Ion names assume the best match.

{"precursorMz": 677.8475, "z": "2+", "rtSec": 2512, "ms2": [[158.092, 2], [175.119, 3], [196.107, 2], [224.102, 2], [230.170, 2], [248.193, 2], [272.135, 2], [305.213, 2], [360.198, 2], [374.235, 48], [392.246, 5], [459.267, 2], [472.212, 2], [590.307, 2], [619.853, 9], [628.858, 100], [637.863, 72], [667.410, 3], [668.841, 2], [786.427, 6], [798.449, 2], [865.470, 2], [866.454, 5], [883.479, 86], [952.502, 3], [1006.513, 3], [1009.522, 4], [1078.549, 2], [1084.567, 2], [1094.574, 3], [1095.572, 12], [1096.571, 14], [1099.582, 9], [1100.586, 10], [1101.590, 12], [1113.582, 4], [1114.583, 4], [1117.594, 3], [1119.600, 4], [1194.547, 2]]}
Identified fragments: [(175.119, "y1"), (360.198, "y4"), (459.267, "y5"), (590.307, "y6"), (786.427, "y8"), (883.479, "y9"), (472.212, "b1"), (158.092, "y1-NH3"), (272.135, "y3-NH3"), (866.454, "y9-NH3"), (667.410, "b4-H3PO4"), (798.449, "b5-H3PO4"), (628.858, "p-H3PO4²⁺"), (668.841, "p-H2O²⁺"), (305.213, "whole tag")]
First choice: (+304.21)-S(+79.97)PPVMVAGGR
Estimated probability: 0.99
Calculated monoisotopic mass: 1353.6801 Da
Precursor mass error: +0.3 ppm
Cleavages seen: 6 of 9
Organism: Homo sapiens
Neutral mass: 1353.680 Da
Order not shown by the fragments: P3-V4, A7-G9

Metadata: Species sampled: Homo sapiens. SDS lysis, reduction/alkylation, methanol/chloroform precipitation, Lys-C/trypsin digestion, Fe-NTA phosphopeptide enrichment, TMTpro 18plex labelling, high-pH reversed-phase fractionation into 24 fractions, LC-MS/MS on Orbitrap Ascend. Recorded for this sample: run type: fraction series; extract: Fe-NTA phosphopeptide enrichment; fraction: 4. Protein digestion was performed with trypsin. Which instrument and fragmentation? Orbitrap Ascend and HCD.